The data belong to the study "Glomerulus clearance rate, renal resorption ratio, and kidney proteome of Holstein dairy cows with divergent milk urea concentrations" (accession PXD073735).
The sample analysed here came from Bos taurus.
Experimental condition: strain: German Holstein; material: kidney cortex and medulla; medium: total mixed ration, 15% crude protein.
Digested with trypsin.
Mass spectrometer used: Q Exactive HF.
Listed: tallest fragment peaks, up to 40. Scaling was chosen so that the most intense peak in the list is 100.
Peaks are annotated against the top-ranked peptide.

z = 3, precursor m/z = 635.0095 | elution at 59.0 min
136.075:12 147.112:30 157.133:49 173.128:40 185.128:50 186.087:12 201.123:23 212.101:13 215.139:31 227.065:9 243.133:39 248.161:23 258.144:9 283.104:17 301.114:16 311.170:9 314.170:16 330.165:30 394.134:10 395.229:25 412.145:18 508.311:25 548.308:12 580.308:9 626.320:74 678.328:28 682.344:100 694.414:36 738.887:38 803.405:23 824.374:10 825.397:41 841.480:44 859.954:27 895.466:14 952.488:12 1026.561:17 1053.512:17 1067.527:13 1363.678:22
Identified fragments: {"147.112": "y1 +K", "580.308": "y5", "824.374": "y7 +ED", "1053.512": "y9 +TK", "1363.678": "y12 +PNV", "682.344": "y12++", "738.887": "y13++ +L", "803.405": "y14++ +E", "859.954": "y15++ +L", "895.466": "y16++ +A", "185.128": "b2 +LA", "258.144": "y2-NH3", "157.133": "a2", "311.170": "int. PNV", "314.170": "int. ALE"}
Peptide: LALELPNVTKEDSAFQK
Confidence: 99%
Other candidates: none in contention
Molecular formula: C85H139N21O28
Calculated mass: 1902.0098 Da
Error: -1.7 ppm
Explained intensity: 41%
Source protein: Regulator of microtubule dynamics protein 3 (RMDN3, Q1JQC5)
Residues: 444-460
Protein's organism: Bos taurus
Precursor neutral mass: 1902.007 Da
Stretches of unproven order: P6-V8, T9-K10, E11-D12, S13-Q16
Apparently also in the isolation window: QDGQFSVLFTK/2 at m/z 635.33, with y2 248.161, b3 301.114, y3 395.229, y4 508.311, y6 694.414, y7 841.480, y9 1026.561